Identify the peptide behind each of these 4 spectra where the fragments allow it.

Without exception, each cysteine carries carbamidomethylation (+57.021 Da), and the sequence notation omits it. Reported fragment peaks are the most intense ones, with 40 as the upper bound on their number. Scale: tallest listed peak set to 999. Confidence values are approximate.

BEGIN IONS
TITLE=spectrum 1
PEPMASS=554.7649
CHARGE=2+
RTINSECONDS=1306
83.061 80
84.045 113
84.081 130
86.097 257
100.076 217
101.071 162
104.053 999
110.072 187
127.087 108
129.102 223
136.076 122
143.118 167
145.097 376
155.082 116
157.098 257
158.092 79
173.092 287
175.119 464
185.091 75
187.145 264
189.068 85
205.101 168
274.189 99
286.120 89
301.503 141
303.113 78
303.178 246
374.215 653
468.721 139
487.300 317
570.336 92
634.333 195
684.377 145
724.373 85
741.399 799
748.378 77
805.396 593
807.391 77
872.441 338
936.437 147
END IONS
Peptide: ATMGNM[+15.9949]IAQR
Certainty: 99%
Other contenders: none
Measured neutral mass: 1107.515 Da; Stretches of unproven order: A1-T2
Interpreted peaks: immonium Q-NH3 84.05, immonium L/I 86.10, immonium Q 101.07, immonium M 104.05, a2 145.10, b2-H2O 155.08, y1-NH3 158.09, b2 173.09, y1 175.12, int(MG) 189.07, b3-H2O 286.12, int(MGN) 303.11, y2 303.18, y3 374.22, y8++ 468.72, y4 487.30, y5-CH4SO 570.34, y5 634.33, y6-CH4SO 684.38, y7-CH4SO 741.40, y6 748.38, y7 805.40, y8-CH4SO 872.44, y8 936.44

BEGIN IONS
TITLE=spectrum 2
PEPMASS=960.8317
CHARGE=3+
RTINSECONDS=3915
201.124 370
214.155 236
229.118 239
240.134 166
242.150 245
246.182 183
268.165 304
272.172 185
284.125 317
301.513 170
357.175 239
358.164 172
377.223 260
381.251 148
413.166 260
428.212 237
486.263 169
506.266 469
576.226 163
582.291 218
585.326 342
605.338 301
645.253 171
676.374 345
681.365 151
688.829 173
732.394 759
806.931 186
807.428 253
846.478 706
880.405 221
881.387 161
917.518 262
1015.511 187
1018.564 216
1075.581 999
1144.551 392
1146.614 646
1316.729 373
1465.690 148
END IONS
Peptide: DIEKVFPADEYSAVGIAGTAGLAVEMVK
Certainty: 99%
Other contenders: none
Measured neutral mass: 2879.473 Da; Stretches of unproven order: D1-I2, P7-D9, Y11-A13, G15-I16, G21-L22, V27-K28
Interpreted peaks: a2 201.12, b2 229.12, int(GIA) 242.15, y2 246.18, int(PAD) 284.13, b3 358.16, y3 377.22, int(PADE) 413.17, b4 486.26, y4 506.27, b5 585.33, y5 605.34, y6 676.37, b12-H2O++ 688.83, b6 732.39, y8 846.48, y9 917.52, b9 1015.51, y10 1018.56, y11 1075.58, b10 1144.55, y12 1146.61, y14 1316.73, b13 1465.69

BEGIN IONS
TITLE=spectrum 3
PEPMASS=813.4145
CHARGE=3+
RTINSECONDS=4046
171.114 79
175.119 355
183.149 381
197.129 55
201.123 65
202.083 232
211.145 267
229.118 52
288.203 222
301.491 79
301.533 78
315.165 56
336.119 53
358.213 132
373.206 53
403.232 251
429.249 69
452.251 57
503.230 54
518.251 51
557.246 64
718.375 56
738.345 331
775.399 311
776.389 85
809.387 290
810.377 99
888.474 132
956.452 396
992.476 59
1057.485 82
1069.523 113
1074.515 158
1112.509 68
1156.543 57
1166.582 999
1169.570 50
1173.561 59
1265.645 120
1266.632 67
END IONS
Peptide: SNLGMAMQGLAVVPLFAGYDIDR
Certainty: 99%
Other contenders: none
Measured neutral mass: 2437.222 Da; Stretches of unproven order: S1-N2, G4-M5, A6-L10, G18-Y19, I21-D22
Interpreted peaks: int(LG) 171.11, y1 175.12, int(PL-CO) 183.15, int(VP) 197.13, int(DI-CO) 201.12, b2 202.08, int(PL) 211.15, int(DI) 229.12, b3 315.17, int(GYD) 336.12, int(PLF) 358.21, y3 403.23, int(PLFA) 429.25, b5 503.23, y4 518.25, b6-NH3 557.25, y13++ 718.38, y6 738.35, y7 809.39, y8 956.45, b11-NH3 1057.49, y9 1069.52, b11 1074.52, b12-NH3 1156.54, y10 1166.58, b12 1173.56, y11 1265.65

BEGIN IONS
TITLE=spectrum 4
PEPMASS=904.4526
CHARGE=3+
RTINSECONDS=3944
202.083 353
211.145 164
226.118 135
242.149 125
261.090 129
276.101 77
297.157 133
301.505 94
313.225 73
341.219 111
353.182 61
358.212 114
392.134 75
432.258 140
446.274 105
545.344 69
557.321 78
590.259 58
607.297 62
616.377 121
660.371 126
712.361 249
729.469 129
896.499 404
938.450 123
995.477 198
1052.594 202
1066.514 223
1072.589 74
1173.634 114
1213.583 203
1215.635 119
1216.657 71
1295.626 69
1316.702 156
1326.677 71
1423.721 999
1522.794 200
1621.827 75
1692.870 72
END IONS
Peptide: SNLGM[+15.9949]AMQGLAVVPLFAGYDIDREK
Certainty: 80%
Other contenders: SNLGMAM[+15.9949]QGLAVVPLFAGYDIDREK - 5%
Measured neutral mass: 2710.336 Da
Interpreted peaks (top candidate): b2 202.08, int(PL) 211.15, int(GLA) 242.15, int(GM[+15.9949]A) 276.10, b3-H2O 297.16, int(GLAV) 341.22, int(PLF) 358.21, y3 432.26, b6 590.26, y10++ 607.30, y5 660.37, y12++ 712.36, y7 938.45, y8 995.48, y9 1066.51, y10 1213.58, y11 1326.68, y12 1423.72, y13 1522.79, y14 1621.83, y15 1692.87

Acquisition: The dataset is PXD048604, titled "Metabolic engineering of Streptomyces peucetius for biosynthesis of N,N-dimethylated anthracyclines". The specimen is from Streptomyces peucetius subsp. caesius. Protease for the digest: trypsin. The mass spectrometer used was Q Exactive HF, with HCD as the fragmentation method.